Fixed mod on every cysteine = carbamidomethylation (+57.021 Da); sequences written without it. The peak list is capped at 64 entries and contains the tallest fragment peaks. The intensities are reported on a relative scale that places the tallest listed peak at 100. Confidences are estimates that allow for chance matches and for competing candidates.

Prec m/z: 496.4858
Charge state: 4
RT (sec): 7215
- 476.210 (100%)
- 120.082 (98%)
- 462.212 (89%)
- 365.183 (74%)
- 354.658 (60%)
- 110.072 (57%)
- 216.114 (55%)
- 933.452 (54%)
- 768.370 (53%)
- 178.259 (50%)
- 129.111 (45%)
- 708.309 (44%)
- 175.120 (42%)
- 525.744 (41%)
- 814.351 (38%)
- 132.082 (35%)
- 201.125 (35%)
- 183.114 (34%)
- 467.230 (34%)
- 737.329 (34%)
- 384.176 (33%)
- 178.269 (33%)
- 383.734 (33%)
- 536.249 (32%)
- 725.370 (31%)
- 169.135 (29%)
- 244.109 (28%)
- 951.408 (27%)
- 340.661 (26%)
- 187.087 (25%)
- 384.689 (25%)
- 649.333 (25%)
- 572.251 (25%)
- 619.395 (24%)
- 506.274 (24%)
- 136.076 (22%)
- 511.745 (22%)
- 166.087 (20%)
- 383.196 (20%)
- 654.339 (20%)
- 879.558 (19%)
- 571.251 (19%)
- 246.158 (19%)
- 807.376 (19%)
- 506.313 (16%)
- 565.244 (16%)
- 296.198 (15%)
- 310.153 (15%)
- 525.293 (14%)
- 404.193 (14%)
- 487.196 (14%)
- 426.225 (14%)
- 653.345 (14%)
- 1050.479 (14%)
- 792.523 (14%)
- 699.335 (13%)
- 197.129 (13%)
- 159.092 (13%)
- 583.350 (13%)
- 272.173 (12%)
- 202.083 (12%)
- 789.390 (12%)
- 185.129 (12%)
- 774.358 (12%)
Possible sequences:
1. GWDRPSDHVPVTAHFDF | 99%
Chemical formula: C91H123N25O26
Monoisotopic mass: 1981.9071 Da
Error: +3.5 ppm
Source protein: Exodeoxyribonuclease III protein (xthA3, Q2K371)
Protein's organism: Rhizobium etli
Annotation: y1 = 166.087 | y4 = 565.244 | y6 = 737.329 | y8 = 933.452 | y8^2+ = 467.230 | b2 = 244.109 | b7 = 814.351 | b8 = 951.408 | b8^2+ = 476.210 | b9 = 1050.479 | b9^2+ = 525.744 | a2 = 216.114 | internal-VPV = 296.198 | internal-TAH = 310.153 | internal-PVTAH = 506.274 | internal-PSDHV = 536.249 | internal-PVTAHF = 653.345 | H immonium = 110.072 | F immonium = 120.082 | W immonium = 159.092

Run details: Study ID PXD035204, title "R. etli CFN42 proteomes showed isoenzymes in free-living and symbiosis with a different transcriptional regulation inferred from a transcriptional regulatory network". Sample source (organism): Rhizobium etli CFN 42. Sample details: strain: CFN42; material: bacteroids from root nodules; setting: symbiosis with Phaseolus vulgaris; time: 18 days post-inoculation. Cleavage enzyme: trypsin. Instrument: LTQ, HCD.